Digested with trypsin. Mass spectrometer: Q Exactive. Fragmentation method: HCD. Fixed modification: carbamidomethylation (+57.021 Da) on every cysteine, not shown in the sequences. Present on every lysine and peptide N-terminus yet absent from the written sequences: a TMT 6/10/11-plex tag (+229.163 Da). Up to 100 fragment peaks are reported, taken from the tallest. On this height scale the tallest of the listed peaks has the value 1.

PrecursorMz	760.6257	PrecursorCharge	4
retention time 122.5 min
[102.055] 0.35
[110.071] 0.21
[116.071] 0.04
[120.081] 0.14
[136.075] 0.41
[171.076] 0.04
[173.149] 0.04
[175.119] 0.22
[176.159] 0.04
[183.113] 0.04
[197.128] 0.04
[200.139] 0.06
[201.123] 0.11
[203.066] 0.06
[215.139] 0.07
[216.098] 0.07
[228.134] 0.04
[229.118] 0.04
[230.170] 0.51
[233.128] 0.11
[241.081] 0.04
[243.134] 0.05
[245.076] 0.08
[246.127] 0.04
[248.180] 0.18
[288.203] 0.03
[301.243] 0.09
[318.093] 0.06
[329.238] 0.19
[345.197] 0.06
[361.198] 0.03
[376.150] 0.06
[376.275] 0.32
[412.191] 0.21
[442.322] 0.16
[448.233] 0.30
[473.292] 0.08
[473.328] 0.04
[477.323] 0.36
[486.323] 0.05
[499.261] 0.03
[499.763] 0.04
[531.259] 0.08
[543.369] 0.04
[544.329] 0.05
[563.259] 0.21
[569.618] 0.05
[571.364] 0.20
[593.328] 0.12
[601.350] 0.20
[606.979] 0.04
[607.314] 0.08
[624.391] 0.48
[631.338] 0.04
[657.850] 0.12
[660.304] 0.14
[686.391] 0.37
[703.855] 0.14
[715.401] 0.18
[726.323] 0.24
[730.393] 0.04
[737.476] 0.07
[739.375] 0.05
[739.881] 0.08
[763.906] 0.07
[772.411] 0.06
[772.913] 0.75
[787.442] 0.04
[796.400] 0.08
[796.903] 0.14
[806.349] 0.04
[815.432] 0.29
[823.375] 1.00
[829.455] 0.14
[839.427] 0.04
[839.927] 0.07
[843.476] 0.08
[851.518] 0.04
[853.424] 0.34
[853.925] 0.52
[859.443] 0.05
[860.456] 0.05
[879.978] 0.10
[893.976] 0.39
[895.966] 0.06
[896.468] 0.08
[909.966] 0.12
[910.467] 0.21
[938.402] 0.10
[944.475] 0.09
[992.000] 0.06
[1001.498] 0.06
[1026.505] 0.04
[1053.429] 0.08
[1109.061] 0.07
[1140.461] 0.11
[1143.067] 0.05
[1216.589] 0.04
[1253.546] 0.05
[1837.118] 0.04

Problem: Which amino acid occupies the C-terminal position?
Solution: Residue: arginine (R).

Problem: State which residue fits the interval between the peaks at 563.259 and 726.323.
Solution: A gap of 163.064 fits tyrosine (Y), residue mass 163.063.

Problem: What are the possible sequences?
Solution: VLEDEEGAKDIELSDDPYDCIR (99%)

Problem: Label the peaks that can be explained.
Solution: 175.119 = y1+, 288.203 = y2+, 448.233 = y3+, 563.259 = y4+, 726.323 = y5+, 823.375 = y6+, 412.191 = y6++, 938.402 = y7+, 1053.429 = y8+, 1140.461 = y9+, 1253.546 = y10+, 329.238 = b1+, 442.322 = b2+, 571.364 = b3+, 686.391 = b4+, 815.432 = b5+, 944.475 = b6+, 1001.498 = b7+, 715.401 = b9++, 772.913 = b10++, 829.455 = b11++, 893.976 = b12++, 1109.061 = b16++, 806.349 = y6-NH3+, 763.906 = b10-H2O++, 301.243 = a1+, 543.369 = a3+, 787.442 = a5+, 183.113 = internal LS-H2O, 201.123 = internal LS, 203.066 = internal SD, 215.139 = internal LE-CO, 229.118 = internal DI, 243.134 = internal LE, 245.076 = internal ED, 318.093 = internal SDD, 376.150 = internal DPY, 473.292 = internal KD, 486.323 = internal GAK, 544.329 = internal AKD, 601.350 = internal GAKD, 102.055 = imm. E, 136.075 = imm. Y, 230.170 = cleaved tag

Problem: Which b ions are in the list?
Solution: b1, b2, b3, b4, b5, b6, b7, b9, b10, b11, b12 and b16.

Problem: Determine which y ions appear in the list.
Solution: y1, y2, y3, y4, y5, y6, y7, y8, y9 and y10.